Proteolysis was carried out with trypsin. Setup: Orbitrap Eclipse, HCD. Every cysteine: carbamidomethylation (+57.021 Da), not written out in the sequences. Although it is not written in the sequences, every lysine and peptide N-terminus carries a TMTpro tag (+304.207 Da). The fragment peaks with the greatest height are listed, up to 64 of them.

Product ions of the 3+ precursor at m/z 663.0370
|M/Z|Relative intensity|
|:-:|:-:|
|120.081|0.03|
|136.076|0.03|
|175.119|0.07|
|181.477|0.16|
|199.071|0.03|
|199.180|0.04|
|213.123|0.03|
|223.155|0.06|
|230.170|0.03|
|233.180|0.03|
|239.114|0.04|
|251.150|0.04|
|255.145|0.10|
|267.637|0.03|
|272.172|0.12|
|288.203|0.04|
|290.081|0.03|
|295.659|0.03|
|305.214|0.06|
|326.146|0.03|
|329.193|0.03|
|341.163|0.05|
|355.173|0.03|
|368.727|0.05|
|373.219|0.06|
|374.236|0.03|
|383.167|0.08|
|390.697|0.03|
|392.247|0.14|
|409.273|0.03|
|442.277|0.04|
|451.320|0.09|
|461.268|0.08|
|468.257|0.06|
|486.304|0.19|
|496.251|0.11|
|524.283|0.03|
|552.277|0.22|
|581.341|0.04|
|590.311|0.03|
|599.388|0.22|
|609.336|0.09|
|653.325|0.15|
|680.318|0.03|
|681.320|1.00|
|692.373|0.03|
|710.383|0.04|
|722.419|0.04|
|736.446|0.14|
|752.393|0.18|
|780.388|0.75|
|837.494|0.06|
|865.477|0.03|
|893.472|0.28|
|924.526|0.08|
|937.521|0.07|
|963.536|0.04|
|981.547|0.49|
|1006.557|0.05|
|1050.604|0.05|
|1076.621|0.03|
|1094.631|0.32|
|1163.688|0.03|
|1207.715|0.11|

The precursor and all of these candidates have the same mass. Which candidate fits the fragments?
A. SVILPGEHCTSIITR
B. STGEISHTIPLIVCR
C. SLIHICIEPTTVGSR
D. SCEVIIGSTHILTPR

SCEVIIGSTHILTPR, choice D. Count the b and y ions that match: 2 for A, 2 for B, 2 for C and 18 for D.

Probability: 99%
Peak assignments:
y1: 175.119
int HI-CO: 223.155
int TH: 239.114
int HI: 251.150
y2-NH3: 255.145
y2: 272.172
int CE: 290.081
cleaved tag: 305.214
int STH: 326.146
y6^2+: 368.727
y3: 373.219
int GSTH: 383.167
b1: 392.247
y4: 486.304
a2: 524.283
b2: 552.277
y5: 599.388
a3: 653.325
b3: 681.320
y6: 736.446
a4: 752.393
b4: 780.388
y7: 837.494
a5: 865.477
b5: 893.472
y8: 924.526
y9-H2O: 963.536
y9: 981.547
b6: 1006.557
y10-H2O: 1076.621
y10: 1094.631
y11: 1207.715